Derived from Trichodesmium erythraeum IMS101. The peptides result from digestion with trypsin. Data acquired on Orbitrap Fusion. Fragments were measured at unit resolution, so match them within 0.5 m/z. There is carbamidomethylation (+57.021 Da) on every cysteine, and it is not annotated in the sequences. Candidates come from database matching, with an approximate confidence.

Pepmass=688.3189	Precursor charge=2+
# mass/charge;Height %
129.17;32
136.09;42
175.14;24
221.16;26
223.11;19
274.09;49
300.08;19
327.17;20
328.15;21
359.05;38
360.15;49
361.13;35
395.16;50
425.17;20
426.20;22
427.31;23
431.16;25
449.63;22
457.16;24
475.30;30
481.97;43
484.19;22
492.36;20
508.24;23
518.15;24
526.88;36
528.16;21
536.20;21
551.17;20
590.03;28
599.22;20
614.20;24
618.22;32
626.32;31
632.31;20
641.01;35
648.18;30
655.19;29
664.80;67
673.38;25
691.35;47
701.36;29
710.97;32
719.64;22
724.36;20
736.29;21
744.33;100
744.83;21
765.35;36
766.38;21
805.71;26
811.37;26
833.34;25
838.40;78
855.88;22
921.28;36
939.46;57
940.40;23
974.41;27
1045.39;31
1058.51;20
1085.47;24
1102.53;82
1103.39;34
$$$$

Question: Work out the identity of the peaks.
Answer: 1102.53 (y9), 838.40 (y7), 939.46 (y8), 360.15 (y3), 274.09 (b2), 691.35 (y6), 136.09 (Y immonium), 1103.39 (y9 isotope), 129.17 (y1-H2O), 475.30 (y4), 673.38 (y6-H2O), 1085.47 (y9-NH3), 940.40 (y8 isotope)

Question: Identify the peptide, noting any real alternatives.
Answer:
* ICYTFTDDGRK [near certain]